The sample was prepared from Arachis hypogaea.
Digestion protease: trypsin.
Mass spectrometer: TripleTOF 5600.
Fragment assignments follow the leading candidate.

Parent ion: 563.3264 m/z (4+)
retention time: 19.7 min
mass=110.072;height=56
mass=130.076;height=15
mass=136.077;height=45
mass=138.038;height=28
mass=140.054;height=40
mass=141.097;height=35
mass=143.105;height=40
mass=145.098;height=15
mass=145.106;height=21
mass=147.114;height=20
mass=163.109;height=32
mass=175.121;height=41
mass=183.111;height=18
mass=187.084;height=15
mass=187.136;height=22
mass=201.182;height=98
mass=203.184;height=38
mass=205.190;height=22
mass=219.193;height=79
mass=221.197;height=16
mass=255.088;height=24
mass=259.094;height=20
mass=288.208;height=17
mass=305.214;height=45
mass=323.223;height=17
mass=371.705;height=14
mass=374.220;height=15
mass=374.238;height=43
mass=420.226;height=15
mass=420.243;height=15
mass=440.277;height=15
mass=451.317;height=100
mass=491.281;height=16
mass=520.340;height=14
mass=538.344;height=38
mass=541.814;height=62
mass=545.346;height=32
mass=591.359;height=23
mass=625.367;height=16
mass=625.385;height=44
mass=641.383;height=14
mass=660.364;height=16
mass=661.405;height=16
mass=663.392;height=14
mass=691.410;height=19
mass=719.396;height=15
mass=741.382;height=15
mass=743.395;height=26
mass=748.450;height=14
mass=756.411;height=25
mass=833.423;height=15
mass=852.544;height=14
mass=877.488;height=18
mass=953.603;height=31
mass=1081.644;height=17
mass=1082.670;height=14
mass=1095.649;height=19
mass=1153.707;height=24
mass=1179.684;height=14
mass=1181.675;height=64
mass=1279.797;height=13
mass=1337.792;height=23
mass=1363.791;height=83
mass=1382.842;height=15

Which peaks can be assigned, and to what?
451.317 = y1, 538.344 = y2, 625.385 = y3, 756.411 = y4, 420.243 = b1, 852.544 = b2, 953.603 = b3, 541.814 = b4++, 591.359 = b5++, 691.410 = b7++, 520.340 = y2-H2O, 1363.791 = b7-H2O, 305.214 = whole tag

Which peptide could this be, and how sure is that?
[iTRAQ8plex]-DK[iTRAQ8plex]TEVVTLMSSK[iTRAQ8plex] 99%

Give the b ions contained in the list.
b1, b2, b3, b4, b5 and b7.

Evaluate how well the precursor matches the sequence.
The computed m/z is 563.3340; the error is therefore -13.5 ppm.

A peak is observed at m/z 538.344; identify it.
mz=538.344; ion=y2; description=the last 2 residues (SK), charge 1+